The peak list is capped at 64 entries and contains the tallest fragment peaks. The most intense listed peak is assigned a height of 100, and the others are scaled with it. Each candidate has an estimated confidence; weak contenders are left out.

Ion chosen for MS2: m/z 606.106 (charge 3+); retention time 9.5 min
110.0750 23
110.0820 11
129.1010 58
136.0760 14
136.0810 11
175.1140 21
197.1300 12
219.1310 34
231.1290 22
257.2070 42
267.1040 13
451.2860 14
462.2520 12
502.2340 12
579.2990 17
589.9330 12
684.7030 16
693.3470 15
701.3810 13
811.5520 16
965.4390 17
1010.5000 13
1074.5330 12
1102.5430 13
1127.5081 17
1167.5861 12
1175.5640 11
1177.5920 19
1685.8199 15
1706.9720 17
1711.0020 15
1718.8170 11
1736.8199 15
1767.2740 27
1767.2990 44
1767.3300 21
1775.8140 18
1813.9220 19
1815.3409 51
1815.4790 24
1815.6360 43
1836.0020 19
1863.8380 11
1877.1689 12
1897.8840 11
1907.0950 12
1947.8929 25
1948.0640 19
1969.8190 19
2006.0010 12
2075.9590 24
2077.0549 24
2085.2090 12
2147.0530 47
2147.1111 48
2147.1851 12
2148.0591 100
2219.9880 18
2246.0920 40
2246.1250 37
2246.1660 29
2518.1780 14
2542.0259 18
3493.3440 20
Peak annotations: no ion series assigned
Best candidate: KLLLGIGILVLLIIVIL (60%); other (40%)
Precursor neutral mass: 1815.296 Da

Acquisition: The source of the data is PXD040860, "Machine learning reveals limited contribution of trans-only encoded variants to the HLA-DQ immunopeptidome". organism=Homo sapiens. Sample conditions: run type: fraction series; strain: IHW09090; material: HLA-homozygous B lymphoblastoid cells; medium: RPMI with 15% fetal bovine serum and sodium pyruvate; extract: HLA-DQ-bound peptides (SPVL3 antibody affinity eluate); fraction: RP-HPLC fraction 19. Was there a digestion step? No, the peptides were measured without protease treatment. The instrument used was TripleTOF 5600.